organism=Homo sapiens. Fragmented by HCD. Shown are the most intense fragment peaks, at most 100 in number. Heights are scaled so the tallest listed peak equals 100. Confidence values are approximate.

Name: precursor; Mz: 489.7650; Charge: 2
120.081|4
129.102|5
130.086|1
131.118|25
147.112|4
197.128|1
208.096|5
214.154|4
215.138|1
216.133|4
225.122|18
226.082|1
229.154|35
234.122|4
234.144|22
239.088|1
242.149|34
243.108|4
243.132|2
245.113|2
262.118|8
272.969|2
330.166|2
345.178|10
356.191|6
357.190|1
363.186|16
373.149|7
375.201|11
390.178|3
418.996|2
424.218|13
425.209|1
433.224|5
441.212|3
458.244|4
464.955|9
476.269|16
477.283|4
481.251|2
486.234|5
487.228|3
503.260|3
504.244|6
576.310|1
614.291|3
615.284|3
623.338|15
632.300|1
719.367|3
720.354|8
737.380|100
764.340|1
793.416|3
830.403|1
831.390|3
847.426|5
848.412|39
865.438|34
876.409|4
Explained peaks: 147.112 y1, 234.144 y2, 363.186 y3, 476.269 y4, 623.338 y5, 737.380 y6, 865.438 y7, 433.224 y7 2+, 242.149 b2, 356.191 b3, 503.260 b4, 129.102 y1-H2O, 130.086 y1-NH3, 216.133 y2-H2O, 345.178 y3-H2O, 719.367 y6-H2O, 720.354 y6-NH3, 847.426 y7-H2O, 848.412 y7-NH3, 424.218 y7-H2O 2+, 225.122 b2-NH3, 486.234 b4-NH3, 214.154 a2, 481.251 precursor-NH3 2+, 215.138 internal LE-CO, 234.122 internal NF-CO, 243.108 internal QN, 243.132 internal LE, 262.118 internal NF, 330.166 internal LES, 375.201 internal NFL, 390.178 internal QNF, 504.244 internal NFLE, 120.081 immonium F
Proposed peptide: IQNFLESK 99%
Modifications: none; Elemental formula: C44H71N11O14; Monoisotopic mass: 977.5182 Da; Taxon: Homo sapiens; Residues whose order the peaks leave open: none